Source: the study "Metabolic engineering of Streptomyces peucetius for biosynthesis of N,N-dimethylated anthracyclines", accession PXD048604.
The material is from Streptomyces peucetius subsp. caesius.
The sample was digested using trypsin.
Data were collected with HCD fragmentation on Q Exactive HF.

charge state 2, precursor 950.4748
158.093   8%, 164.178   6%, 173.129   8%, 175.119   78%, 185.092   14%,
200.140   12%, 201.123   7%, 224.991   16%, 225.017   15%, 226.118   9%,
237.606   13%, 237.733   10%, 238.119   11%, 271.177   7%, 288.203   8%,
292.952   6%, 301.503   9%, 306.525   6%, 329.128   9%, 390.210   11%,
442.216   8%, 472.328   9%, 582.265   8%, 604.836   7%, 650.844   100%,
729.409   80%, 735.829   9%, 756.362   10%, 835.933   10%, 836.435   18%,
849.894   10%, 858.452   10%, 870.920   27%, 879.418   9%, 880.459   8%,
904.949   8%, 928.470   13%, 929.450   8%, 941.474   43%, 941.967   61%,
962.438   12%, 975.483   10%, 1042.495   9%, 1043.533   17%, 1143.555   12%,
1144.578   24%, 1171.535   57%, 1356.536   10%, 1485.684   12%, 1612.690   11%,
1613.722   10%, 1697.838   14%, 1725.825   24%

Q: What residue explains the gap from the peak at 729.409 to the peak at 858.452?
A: The difference is 129.043, which corresponds to glutamate (E), residue mass 129.043.

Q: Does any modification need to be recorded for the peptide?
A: Yes, this peptide has carbamidomethylation on C14.

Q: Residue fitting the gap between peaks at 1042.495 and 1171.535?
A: Gap: 129.040 | Match: glutamate (E) | Residue mass: 129.043

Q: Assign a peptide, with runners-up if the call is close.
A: AAPSASDRTGQEPC[+57.0215]AILR, probability 0.99

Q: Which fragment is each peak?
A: y1-NH3 158.09 | y1 175.12 | internal PS 185.09 | y2-NH3 271.18 | y2 288.20 | internal PC[+57.0215]A 329.13 | internal PC[+57.0215]AI 442.22 | y4 472.33 | y11++ 650.84 | y6 729.41 | b8 756.36 | y7 858.45 | y16-NH3++ 870.92 | p-H2O++ 941.47 | p-NH3++ 941.97 | b11 1042.50 | y9 1043.53 | y10 1144.58 | b12 1171.54 | a17 1697.84 | b17 1725.83